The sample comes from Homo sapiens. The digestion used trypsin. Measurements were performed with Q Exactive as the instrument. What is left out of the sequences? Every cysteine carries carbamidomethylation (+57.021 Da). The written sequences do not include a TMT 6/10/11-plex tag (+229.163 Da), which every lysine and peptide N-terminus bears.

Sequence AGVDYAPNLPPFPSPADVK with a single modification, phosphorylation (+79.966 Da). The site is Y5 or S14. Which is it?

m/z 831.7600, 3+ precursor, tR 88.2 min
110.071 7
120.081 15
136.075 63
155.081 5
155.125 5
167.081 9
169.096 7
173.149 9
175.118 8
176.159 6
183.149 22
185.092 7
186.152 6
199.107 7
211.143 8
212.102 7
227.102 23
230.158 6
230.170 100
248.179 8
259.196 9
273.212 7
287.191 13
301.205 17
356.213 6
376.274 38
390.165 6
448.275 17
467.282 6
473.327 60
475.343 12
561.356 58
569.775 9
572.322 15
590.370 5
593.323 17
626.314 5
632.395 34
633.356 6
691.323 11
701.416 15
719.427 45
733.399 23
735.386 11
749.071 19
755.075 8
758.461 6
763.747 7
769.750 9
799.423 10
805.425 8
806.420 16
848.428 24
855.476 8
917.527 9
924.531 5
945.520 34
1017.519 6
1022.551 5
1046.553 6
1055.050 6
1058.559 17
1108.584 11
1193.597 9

S14 bears the modification, and the peptide is AGVDYAPNLPPFPS[+79.9663]PADVK. With the modification on S14 there is a fit to b5 at 735.386, b6 at 806.420 and b8 at 1017.519; with it on Y5 there is not.

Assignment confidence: 90%
Peaks accounted for: 120.081: imm. F | 136.075: imm. Y | 230.170: intact tag | 273.212: a1 | 301.205: b1 | 376.274: y1 | 475.343: y2 | 572.322: b4 | 590.370: y3 | 633.356: y10-H3PO4 2+ | 735.386: b5 | 758.461: y5 | 806.420: b6 | 924.531: y7-H3PO4 | 1017.519: b8